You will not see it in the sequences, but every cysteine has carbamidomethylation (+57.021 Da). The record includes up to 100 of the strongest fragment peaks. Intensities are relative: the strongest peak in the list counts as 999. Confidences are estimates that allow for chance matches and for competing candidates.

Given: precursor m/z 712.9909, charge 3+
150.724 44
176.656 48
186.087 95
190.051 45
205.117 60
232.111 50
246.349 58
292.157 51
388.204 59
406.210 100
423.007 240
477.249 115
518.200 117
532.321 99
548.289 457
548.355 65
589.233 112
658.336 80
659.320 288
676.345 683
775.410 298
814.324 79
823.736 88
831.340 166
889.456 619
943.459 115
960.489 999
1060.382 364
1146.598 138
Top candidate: SGGGCVANGACSVANVQAACVK (confidence 99%)
PTMs: only the fixed ones; Chemical formula: C83H141N29O31S3; Calculated monoisotopic mass: 2135.9510 Da; Share of listed intensity explained: 84%; Cleavages seen: 11 of 21; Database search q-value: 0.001; Observed mass: 2135.951 Da
Peak identities: int(AN) at 186.09 | y7^2+ at 388.20 | y3 at 406.21 | y4 at 477.25 | b6 at 518.20 | y5 at 548.29 | b7 at 589.23 | y6-NH3 at 659.32 | y6 at 676.35 | y7 at 775.41 | b10-NH3 at 814.32 | b10 at 831.34 | y8 at 889.46 | y9-NH3 at 943.46 | y9 at 960.49 | b12-H2O at 1060.38 | y11 at 1146.60

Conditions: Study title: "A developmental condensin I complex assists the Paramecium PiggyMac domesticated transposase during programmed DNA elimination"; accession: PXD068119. Organism: Paramecium tetraurelia. The study asks how the Paramecium PiggyMac (Pgm) domesticated transposase and its PgmL partners are targeted during programmed DNA elimination. Proximity labelling proteomes of Pgm and PgmL4a revealed condensin I subunits, and immunoprecipitations of a developmental condensin tested its physical links to the cleavage machinery. Proteins were cut into peptides with trypsin. Which instrument? timsTOF Pro 2.